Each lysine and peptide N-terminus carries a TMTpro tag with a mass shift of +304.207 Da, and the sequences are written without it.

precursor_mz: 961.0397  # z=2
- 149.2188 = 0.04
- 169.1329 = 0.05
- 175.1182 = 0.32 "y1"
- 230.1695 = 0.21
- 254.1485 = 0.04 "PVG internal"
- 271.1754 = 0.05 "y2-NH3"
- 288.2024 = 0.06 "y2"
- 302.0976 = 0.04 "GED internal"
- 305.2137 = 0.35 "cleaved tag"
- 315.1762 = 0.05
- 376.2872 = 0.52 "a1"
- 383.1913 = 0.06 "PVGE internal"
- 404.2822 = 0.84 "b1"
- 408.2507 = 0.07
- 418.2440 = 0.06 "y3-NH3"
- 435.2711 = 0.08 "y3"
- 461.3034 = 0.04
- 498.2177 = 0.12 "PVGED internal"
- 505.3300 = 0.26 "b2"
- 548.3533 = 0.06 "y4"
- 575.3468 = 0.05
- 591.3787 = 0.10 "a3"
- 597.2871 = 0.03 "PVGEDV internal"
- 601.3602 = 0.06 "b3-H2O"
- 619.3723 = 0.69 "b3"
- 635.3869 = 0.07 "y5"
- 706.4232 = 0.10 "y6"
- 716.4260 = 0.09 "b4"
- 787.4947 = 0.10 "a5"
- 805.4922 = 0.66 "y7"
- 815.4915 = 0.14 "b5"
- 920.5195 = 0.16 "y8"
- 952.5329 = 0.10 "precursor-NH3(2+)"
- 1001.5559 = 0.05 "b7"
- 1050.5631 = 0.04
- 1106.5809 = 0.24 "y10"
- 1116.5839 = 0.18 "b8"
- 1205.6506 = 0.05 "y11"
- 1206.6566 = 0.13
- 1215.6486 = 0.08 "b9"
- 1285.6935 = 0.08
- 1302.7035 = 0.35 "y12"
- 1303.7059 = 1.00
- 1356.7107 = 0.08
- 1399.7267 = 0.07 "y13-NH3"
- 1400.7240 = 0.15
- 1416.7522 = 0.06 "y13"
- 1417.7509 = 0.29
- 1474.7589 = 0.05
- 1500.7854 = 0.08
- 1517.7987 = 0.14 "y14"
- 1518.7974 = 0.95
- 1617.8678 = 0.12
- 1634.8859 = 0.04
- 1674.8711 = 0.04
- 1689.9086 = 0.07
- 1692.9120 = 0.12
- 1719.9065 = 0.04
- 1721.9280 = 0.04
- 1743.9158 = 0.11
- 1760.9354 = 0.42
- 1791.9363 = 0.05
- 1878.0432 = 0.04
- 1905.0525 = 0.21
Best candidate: VTNPVGEDVASIFLR, probability 99%
Modified residues: only the fixed ones
Theoretical neutral mass: 1920.0641 Da
Precursor error: +0.4 ppm
Explained intensity: 58%
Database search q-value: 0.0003
Order not shown by the fragments: G6-E7

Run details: The sample material stems from Mus musculus. Proteomic atlas of aging across eight mouse tissues (aorta, brain, heart, kidney, liver, lung, gastrocnemius muscle, abdominal skin) from male mice aged 6, 15, 24 and 30 months, with 4 biological replicates per age. Whole-tissue lysates and, for five tissues, a low-soluble protein-enriched fraction were analysed with TMT16plex labelling, so each multiplexed run combines all ages. Sample details: strain: C57BL/6J; genotype: wild type; mixed in run: ages 6, 15, 24 and 30 months. Digestion enzyme: trypsin. MS used: Orbitrap Fusion Lumos.